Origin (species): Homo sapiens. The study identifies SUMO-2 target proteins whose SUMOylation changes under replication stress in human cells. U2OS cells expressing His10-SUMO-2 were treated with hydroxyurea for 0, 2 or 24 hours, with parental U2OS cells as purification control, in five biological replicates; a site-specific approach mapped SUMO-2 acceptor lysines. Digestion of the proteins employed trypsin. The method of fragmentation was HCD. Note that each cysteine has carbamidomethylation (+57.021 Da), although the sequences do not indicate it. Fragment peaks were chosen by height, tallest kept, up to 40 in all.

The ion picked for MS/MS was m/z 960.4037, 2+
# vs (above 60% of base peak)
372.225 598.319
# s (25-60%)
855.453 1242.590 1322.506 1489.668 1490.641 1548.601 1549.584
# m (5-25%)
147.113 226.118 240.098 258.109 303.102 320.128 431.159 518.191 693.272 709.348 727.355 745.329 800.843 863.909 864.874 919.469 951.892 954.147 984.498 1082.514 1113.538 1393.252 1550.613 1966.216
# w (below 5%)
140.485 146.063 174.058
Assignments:
147.113: y1 +K
372.225: y3 +PQ
598.319: y5 +PE
727.355: y6 +E
855.453: y7 +K
984.498: y8 +E
1113.538: y9 +E
1242.590: y10 +E
1489.668: y12 +SC
745.329: y12++
174.058: b1 +(ac)-M
303.102: b2 +E
431.159: b3 +Q
518.191: b4 +S
1322.506: b10
1548.601: b12 +PE
709.348: y6-H2O
800.843: y13-NH3++
864.874: y14-H2O++
146.063: a1
951.892: p-NH3++
226.118: int. PQ
240.098: int. EQ-H2O
258.109: int. EQ
Putative IDs: {"(ac)-MEQSCEEEKEPEPQK": "99%"}
Chemical formula: C77H122N20O33S2 | Theoretical neutral mass: 1918.7925 Da | Share of listed intensity explained: 80% | Backbone bonds with an ion: 12 of 14 | From protein: Zinc finger protein 280B (ZNF280B, Q86YH2) | Taxon: Homo sapiens | Neutral mass: 1918.793 Da | Stretches of unproven order: P11-E12, P13-Q14